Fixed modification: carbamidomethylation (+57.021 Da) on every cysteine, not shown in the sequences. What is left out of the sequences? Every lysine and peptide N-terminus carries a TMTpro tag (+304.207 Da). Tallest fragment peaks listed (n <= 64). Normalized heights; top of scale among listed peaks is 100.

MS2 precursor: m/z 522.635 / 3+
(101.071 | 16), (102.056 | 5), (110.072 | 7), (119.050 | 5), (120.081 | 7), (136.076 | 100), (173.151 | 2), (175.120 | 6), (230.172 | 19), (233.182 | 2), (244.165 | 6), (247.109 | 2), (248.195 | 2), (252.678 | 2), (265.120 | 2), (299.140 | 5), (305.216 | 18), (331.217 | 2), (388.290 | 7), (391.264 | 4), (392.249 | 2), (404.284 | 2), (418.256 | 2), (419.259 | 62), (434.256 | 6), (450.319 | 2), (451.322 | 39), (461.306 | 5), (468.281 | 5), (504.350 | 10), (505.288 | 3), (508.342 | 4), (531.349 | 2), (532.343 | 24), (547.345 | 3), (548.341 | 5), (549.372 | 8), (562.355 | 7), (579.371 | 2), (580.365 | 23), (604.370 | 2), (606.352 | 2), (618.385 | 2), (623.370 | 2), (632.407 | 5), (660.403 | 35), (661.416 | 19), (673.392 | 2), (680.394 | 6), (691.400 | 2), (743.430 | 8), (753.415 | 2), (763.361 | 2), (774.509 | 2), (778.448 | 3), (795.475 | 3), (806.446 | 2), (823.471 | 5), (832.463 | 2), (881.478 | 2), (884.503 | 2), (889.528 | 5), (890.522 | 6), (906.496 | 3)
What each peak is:
m/z 451.322: y1 +K
m/z 580.365: y2 +E
m/z 743.430: y3 +Y
m/z 906.496: y4 +Y
m/z 419.259: b1 +N
m/z 532.343: b2 +I
m/z 660.403: b3 +Q
m/z 823.471: b4 +Y
m/z 562.355: y2-H2O
m/z 806.446: b4-NH3
m/z 391.264: a1
m/z 504.350: a2
m/z 632.407: a3
m/z 795.475: a4
m/z 101.071: immonium Q
m/z 102.056: immonium E
m/z 136.076: immonium Y
m/z 305.216: whole tag
Top candidate: NIQYYEK
How sure: high, 99%
Mods: only the fixed ones
Formula: C60[13C]14H114N12[15N]4O20
Monoisotopic mass: 1564.8746 Da
Intensity explained: 66%
Cleavages seen: 6 of 6
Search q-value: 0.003
From protein: Sorting nexin-30 (Snx30, Q8CE50)
Protein positions: 412-418
Organism: Mus musculus
Neutral mass: 1564.883 Da

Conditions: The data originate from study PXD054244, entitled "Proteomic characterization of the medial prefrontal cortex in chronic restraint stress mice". This one is from Mus musculus. Experimental condition: material: medial prefrontal cortex. The digest was prepared with trypsin. Which instrument? Orbitrap Fusion Lumos.